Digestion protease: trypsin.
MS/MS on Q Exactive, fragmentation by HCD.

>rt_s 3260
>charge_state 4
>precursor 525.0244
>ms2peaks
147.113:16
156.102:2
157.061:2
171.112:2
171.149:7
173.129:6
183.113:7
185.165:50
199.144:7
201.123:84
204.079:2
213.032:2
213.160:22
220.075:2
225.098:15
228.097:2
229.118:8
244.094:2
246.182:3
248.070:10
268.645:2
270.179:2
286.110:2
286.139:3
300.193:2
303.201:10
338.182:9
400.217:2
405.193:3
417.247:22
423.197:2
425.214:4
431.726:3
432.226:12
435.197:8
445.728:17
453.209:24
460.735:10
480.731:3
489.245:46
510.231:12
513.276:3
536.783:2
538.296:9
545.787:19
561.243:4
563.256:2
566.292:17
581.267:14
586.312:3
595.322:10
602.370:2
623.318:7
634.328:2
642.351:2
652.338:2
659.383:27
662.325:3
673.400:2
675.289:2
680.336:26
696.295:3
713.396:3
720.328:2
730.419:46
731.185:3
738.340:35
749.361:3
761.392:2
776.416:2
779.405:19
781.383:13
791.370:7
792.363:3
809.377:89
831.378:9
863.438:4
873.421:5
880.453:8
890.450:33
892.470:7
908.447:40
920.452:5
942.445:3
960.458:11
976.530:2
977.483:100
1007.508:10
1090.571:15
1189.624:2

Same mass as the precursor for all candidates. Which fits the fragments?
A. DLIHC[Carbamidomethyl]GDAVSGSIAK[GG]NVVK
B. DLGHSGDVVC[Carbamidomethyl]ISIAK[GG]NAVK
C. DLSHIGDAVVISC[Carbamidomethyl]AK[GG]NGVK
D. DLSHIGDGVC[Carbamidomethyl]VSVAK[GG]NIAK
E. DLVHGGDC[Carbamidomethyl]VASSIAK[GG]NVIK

Chosen: C (DLSHIGDAVVISC[Carbamidomethyl]AK[GG]NGVK). Matched b and y ions stand at 5 for A, 7 for B, 23 for C, 6 for D and 2 for E.

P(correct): 99%
Explained peaks: 147.113 [y1], 171.112 [int(IG)], 171.149 [int(VV-CO)], 185.165 [int(VI-CO)], 199.144 [int(VV)], 201.123 [a2], 213.160 [int(VI)], 220.075 [int(SC[Carbamidomethyl]-CO)], 225.098 [int(SH)], 229.118 [b2], 244.094 [int(GDA)], 246.182 [y2], 248.070 [int(SC[Carbamidomethyl])], 270.179 [int(AVV)], 286.139 [int(IGD)], 300.193 [int(VIS)], 303.201 [y3], 338.182 [int(LSH)], 400.217 [y4-NH3], 405.193 [b8²⁺], 417.247 [y4], 423.197 [int(HIGD)], 425.214 [a4], 435.197 [b4-H2O], 445.728 [y7²⁺], 453.209 [b4], 480.731 [y8-NH3²⁺], 489.245 [y8²⁺], 513.276 [int(K[GG]NGV)], 536.783 [y9-H2O²⁺], 538.296 [a5], 545.787 [y9²⁺], 561.243 [int(SC[Carbamidomethyl]AK[GG])], 566.292 [b5], 586.312 [y10-H2O²⁺], 595.322 [y10²⁺], 623.318 [b6], 642.351 [y5-NH3], 659.383 [y5], 713.396 [y6-NH3], 720.328 [b7-H2O], 730.419 [y6], 738.340 [b7], 781.383 [a8], 791.370 [b8-H2O], 809.377 [b8], 873.421 [y7-NH3], 880.453 [a9], 890.450 [y7], 908.447 [b9], 960.458 [y8-NH3], 977.483 [y8], 1007.508 [b10], 1090.571 [y9], 1189.624 [y10]